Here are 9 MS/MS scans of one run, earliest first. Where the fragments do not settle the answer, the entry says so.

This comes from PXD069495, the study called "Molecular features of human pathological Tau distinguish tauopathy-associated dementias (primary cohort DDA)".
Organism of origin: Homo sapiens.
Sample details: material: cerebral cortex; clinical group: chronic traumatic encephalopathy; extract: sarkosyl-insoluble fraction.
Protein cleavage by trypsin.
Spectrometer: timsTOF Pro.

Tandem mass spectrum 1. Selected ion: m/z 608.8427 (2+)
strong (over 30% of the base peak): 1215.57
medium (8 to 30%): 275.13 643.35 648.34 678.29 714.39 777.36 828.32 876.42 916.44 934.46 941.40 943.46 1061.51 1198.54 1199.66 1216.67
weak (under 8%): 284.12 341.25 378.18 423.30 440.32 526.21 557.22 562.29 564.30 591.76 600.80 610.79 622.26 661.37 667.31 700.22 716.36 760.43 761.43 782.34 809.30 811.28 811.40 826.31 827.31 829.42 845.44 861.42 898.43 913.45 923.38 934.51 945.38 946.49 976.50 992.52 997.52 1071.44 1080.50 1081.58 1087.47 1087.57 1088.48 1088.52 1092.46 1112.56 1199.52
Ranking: {"KLVVVGDGAC(pam)GK": "90%"}
Mods: propionamide on C10 | Matched intensity: 15% | Backbone bonds with an ion: 4 of 11 | Protein match: Rho-related GTP-binding protein RhoB (RHOB, P62745)
Ions assigned: b3 (341.25) | y3 (378.18) | b4-NH3 (423.30) | b4 (440.32) | y7 (678.29) | y8 (777.36) | y9 (876.42) | p (1216.67)

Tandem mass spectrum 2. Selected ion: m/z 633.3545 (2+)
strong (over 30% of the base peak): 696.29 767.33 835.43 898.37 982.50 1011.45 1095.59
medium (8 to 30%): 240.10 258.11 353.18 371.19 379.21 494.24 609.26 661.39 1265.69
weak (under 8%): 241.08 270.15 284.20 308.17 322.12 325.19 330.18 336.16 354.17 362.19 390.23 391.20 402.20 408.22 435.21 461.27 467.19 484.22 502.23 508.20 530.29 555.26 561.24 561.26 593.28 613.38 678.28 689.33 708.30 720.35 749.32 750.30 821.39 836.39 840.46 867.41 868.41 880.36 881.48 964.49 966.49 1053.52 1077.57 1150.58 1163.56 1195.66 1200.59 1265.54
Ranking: {"AVIFC(pam)LSADKK": "99%"}
Mods: propionamide on C5 | Matched intensity: 28% | Backbone bonds with an ion: 6 of 10 | Protein match: Destrin (DSTN, P60981)
Ions assigned: b3 (284.20) | y3 (390.23) | SADK internal (402.20) | IFC(pam) internal (435.21) | y4 (461.27) | y5-H2O (530.29) | y6 (661.39) | y7 (835.43) | y8-H2O (964.49) | y8 (982.50) | y9-H2O (1077.57) | y9 (1095.59) | p (1265.69)

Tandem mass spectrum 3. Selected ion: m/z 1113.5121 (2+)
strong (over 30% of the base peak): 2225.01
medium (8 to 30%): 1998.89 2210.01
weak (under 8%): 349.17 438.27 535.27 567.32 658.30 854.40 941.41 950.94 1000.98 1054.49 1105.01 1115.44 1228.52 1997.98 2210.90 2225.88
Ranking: {"NLPIENTTDC(pam)LSTM(ox)ASVC(pam)R": "90%"}
Mods: propionamide on C10, oxidation on M14 and propionamide on C18 | Matched intensity: 19% | Backbone bonds with an ion: 8 of 18 | Protein match: CYFIP-related Rac1 interactor B (CYRIB, Q9NUQ9)
Ions assigned: y2 (349.17) | b4 (438.27) | y4 (535.27) | b5 (567.32) | y7 (854.40) | y8 (941.41) | y9 (1054.49) | p-NH3(2+) (1105.01) | y17 (1998.89)

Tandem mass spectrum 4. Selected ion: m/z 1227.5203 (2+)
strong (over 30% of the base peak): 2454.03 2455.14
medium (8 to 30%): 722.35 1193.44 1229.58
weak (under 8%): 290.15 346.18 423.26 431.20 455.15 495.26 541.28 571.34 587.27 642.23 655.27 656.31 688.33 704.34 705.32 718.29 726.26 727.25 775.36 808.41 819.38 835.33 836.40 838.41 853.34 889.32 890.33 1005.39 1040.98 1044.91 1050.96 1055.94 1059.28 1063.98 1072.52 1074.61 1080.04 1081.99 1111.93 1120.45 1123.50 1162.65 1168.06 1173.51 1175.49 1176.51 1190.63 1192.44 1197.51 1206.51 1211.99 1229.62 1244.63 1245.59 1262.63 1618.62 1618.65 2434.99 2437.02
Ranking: {"TIMVNYNPETVSTDYDM(ox)C(pam)DR": "90%"}
Mods: oxidation on M17 and propionamide on C18 | Matched intensity: 52% | Backbone bonds with an ion: 9 of 19 | Protein match: Multifunctional protein CAD (CAD, P27708)
Ions assigned: y2 (290.15) | b3 (346.18) | b5-H2O (541.28) | b6-H2O (704.34) | b6-NH3 (705.32) | b6 (722.35) | y5 (726.26) | a7 (808.41) | b7-NH3 (819.38) | b7 (836.40) | y6 (889.32) | y16(2+) (1005.39) | y18-NH3(2+) (1111.93) | y18(2+) (1120.45) | y9 (1192.44) | b11-H2O (1244.63) | b11-NH3 (1245.59) | b11 (1262.63) | y13 (1618.62) | p (2454.03)

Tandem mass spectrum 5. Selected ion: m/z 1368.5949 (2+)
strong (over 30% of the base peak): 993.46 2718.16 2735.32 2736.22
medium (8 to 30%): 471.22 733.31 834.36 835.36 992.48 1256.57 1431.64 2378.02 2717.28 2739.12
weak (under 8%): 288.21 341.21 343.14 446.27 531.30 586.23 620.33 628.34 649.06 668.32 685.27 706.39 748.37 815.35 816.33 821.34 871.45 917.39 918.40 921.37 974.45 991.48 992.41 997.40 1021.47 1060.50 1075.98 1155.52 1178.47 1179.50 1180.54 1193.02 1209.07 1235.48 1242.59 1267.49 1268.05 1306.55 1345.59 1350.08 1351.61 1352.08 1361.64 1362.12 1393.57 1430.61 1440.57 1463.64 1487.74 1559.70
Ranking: {"(ac)-ADEIDFTTGDAGASSTYPM(ox)QC(pam)SALR": "99%"}
Mods: acetylation on the N-terminus, oxidation on M19 and propionamide on C21 | Matched intensity: 23% | Backbone bonds with an ion: 15 of 24 | Protein match: Eukaryotic translation initiation factor 5A-2 (EIF5A2, Q9GZV4)
Ions assigned: y2 (288.21) | y4 (446.27) | b4 (471.22) | b5 (586.23) | y5 (620.33) | b6 (733.31) | y6 (748.37) | b7-H2O (816.33) | b7 (834.36) | b8-H2O (917.39) | y8-H2O (974.45) | b9 (992.41) | y8 (992.48) | y20(2+) (1075.98) | y9 (1155.52) | b11 (1178.47) | y10 (1256.57) | b13 (1306.55) | b14 (1393.57)

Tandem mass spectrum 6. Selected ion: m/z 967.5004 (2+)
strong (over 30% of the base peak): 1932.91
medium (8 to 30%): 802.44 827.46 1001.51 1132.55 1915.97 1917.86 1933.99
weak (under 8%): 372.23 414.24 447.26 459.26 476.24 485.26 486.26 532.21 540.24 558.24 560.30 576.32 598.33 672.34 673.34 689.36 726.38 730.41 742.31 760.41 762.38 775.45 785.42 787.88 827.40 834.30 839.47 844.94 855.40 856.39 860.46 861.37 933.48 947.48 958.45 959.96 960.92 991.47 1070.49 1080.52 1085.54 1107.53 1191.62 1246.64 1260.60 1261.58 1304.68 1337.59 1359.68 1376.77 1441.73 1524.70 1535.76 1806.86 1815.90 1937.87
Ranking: {"FVLSGANIMC(pam)PGLTSPGAK": "99%"}
Mods: propionamide on C10 | Matched intensity: 35% | Backbone bonds with an ion: 12 of 18
Ions assigned: y4 (372.23) | y9(2+) (414.24) | b4 (447.26) | y5 (459.26) | y6 (560.30) | b7-NH3 (672.34) | b7 (689.36) | y8 (730.41) | b8-NH3 (785.42) | y16(2+) (787.88) | b8 (802.44) | y9 (827.46) | b9 (933.48) | y10 (1001.51) | b10 (1107.53) | y11 (1132.55) | b12 (1261.58) | y13 (1359.68) | p (1933.99)

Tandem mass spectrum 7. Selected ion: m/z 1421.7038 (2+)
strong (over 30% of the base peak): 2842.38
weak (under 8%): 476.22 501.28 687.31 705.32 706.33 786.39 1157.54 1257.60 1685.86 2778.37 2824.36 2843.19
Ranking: {"NM(ox)ITGTAPLDGC(pam)ILVVAANDGPMPQTR": "60%"}
Ions assigned: b4 (476.22) | y4 (501.28) | b7-H2O (687.31) | b7 (705.32) | y7 (786.39) | y11 (1157.54) | b16 (1685.86) | p (2842.38)

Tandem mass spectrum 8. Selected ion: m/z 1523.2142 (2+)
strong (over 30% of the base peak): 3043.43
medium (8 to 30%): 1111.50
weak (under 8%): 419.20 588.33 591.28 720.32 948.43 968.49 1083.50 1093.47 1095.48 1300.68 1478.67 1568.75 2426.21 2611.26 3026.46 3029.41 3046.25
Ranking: {"SDLFQEDLYPPTAGPDPALTAEEWLGGR": "60%"}
Ions assigned: y5 (588.33) | b5 (591.28) | b6 (720.32) | b8 (948.43) | a9 (1083.50) | b9-H2O (1093.47) | b9 (1111.50) | y15 (1568.75)

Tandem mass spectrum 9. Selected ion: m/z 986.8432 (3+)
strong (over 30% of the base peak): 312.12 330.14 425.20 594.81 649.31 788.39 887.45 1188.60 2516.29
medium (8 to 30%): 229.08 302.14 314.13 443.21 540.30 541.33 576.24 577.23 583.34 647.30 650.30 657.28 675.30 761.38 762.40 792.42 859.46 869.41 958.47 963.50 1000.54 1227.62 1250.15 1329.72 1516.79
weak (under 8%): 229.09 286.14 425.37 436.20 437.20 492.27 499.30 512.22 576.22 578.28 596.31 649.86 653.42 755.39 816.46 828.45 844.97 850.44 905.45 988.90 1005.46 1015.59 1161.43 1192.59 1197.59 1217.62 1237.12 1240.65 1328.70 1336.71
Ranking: {"(ac)-ADTLPSEFDVIVIGTGLPESIIAAAC(pam)SR": "90%"}
Mods: acetylation on the N-terminus and propionamide on C26 | Matched intensity: 51% | Backbone bonds with an ion: 9 of 27 | Protein match: Rab proteins geranylgeranyltransferase component A 1 (CHM, P24386)
Ions assigned: b2 (229.08) | a3 (302.14) | b3-H2O (312.12) | b3 (330.14) | b4-H2O (425.20) | y3 (436.20) | b4 (443.21) | y5 (578.28) | y11(2+) (594.81) | y6 (649.31) | y7 (762.40) | y11 (1188.60) | y24-NH3(2+) (1250.15) | y15 (1516.79) | y24 (2516.29)